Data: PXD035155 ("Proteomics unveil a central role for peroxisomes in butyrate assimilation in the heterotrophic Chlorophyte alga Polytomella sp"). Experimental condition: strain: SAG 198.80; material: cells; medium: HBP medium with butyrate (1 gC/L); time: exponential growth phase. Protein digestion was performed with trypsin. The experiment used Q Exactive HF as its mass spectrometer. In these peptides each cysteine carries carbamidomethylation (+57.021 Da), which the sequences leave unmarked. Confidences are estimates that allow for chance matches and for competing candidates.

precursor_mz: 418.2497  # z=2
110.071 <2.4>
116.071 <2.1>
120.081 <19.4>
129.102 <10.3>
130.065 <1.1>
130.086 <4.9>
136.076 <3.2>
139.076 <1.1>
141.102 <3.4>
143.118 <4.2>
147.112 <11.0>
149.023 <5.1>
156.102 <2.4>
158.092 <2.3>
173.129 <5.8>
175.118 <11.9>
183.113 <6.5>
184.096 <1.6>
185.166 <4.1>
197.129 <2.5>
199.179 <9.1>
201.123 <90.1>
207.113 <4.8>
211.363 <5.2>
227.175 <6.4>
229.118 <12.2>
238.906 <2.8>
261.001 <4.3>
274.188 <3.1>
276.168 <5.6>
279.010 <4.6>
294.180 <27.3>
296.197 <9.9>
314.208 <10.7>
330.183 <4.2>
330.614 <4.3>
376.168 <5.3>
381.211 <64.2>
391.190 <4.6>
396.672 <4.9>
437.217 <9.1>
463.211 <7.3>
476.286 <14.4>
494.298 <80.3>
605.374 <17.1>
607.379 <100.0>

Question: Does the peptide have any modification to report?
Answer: No.

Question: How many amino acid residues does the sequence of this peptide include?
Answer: Peptide length = 7 residues.

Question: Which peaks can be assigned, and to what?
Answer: 147.112 [y1], 381.211 [y3], 494.298 [y4], 607.379 [y5], 229.118 [b2], 129.102 [y1-H2O], 130.086 [y1-NH3], 476.286 [y4-H2O], 201.123 [a2], 314.208 [a3], 199.179 [IL-CO internal], 227.175 [IL internal], 136.076 [immonium Y]

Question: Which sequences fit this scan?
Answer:
#1 DILLYAK	85%

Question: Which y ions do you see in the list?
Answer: y1, y3, y4 and y5.

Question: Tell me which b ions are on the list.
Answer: b2.

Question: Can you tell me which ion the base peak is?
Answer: Identity of m/z 607.379: y5 - the last 5 residues (LLYAK), charge 1+.